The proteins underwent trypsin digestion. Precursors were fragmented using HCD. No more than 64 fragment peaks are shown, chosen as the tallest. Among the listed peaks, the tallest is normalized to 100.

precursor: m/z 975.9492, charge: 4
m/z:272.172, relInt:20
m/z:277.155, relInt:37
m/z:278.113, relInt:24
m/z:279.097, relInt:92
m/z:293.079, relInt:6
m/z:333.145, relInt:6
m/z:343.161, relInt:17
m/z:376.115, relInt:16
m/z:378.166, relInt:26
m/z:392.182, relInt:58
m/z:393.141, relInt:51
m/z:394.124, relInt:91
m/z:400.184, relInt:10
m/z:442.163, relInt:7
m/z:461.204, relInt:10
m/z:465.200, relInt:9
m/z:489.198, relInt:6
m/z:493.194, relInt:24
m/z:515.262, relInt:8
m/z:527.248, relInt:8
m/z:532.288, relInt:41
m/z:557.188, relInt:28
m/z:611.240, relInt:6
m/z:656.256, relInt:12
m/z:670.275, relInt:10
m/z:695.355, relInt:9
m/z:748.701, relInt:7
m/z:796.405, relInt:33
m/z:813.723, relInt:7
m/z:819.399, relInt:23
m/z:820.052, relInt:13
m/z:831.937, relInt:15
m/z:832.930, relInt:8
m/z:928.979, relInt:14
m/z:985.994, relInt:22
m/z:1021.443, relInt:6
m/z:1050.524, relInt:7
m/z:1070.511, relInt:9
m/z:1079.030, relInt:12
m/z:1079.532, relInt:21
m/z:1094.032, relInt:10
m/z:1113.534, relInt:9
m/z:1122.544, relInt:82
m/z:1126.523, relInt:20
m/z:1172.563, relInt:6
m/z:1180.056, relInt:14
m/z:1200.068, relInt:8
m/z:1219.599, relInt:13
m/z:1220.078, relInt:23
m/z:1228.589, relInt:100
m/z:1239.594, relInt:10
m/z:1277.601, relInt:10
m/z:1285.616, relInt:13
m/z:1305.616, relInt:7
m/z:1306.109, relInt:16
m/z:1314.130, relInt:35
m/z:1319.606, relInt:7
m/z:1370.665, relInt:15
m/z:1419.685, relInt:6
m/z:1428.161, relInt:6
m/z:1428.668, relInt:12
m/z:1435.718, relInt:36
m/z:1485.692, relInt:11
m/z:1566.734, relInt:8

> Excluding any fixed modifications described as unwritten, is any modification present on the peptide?
Yes, it carries carbamidomethylation on H19.

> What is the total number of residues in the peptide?
The peptide has 34 residues.

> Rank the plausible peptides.
IYDYDVYNDLGNPDSGENH[+57.0215]ARPVLGGSETYPYPR
How sure: 90%

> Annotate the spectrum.
y22++ 1228.59, internal-YD 279.10, internal-DYD 394.12, y20++ 1122.54, b3+ 392.18, internal-YND 393.14, y4+ 532.29, b2+ 277.16, y13+ 1435.72, y24++ 1314.13, y6+ 796.41, internal-YDYD 557.19, internal-YDV 378.17, internal-YN 278.11, internal-DYDV 493.19, y22-NH3++ 1220.08, y22+++ 819.40, y17++ 985.99, y19++ isotope 1079.53, y2+ 272.17, y10+ 1126.52, internal-NDL 343.16, y24-NH3++ isotope 1306.11, y15++ 831.94, y25++ 1370.67, y21++ 1180.06, y16++ 928.98, y23++ 1285.62, y22-H2O++ 1219.60, y26++ isotope 1428.67, y19++ 1079.03, b5+ 670.28, internal-NDLG 400.18, y11+ 1239.59, y5+ 695.36, y20-H2O++ 1113.53, y19-NH3++ 1070.51, y28++ 1566.73, y4-NH3+ 515.26, y24-NH3++ 1305.62, internal-YDY 442.16, y20+++ 748.70, y18++ 1050.52, y26-NH3++ 1419.69, y26++ 1428.16

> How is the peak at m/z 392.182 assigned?
m/z 392.182 = b3+; the first 3 residues (IYD), charge 1+.

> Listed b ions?
b2, b3 and b5.

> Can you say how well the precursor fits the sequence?
The calculated value is m/z 975.9489, and the resulting error is +0.4 ppm.